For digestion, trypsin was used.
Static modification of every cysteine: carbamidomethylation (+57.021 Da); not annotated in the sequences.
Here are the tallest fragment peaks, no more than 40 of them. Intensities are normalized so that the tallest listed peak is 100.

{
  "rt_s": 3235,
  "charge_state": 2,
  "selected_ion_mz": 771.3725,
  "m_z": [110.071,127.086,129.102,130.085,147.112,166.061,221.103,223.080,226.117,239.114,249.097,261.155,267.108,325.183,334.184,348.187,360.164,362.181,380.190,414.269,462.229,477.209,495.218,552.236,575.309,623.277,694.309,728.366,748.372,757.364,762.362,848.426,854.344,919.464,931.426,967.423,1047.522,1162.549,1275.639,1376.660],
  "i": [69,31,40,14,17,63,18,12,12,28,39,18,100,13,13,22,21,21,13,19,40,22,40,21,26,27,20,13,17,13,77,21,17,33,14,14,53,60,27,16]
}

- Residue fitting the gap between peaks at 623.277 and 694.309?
  It works out to 71.032, which fits alanine (A) (residue mass 71.037).

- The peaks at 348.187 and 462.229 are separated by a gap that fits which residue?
  The difference is 114.042, which corresponds to asparagine (N), residue mass 114.043.

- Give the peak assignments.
  immonium H 110.07; y1-H2O 129.10; y1-NH3 130.09; y1 147.11; b1 166.06; a2 239.11; b2-H2O 249.10; y2 261.16; b2 267.11; y3 348.19; b3-H2O 362.18; b3 380.19; y4 462.23; b4-H2O 477.21; b4 495.22; b5 552.24; y5 575.31; b6 623.28; b7 694.31; precursor-H2O 2+ 762.36; y7 848.43; b8 854.34; y8 919.46; b9 967.42; y10 1047.52; y11 1162.55; y12 1275.64

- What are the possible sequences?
  - (+27.99)-HTLDGAACLLNSNK, probability 90%

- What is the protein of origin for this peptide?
  MOB-like protein phocein (Mob4, Q6PEB6, Mus musculus), residues 127 to 140; the same sequence is also encoded elsewhere (other genes: 2).

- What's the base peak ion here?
  Ion b2 is the peak at m/z 267.108: the first 2 residues (HT), charge 1+.

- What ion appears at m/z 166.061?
  At m/z 166.061 the ion is b1, which denotes the first residue (H), charge 1+.

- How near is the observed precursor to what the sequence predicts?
  Calculated m/z: 771.3725; error: 0.0 ppm.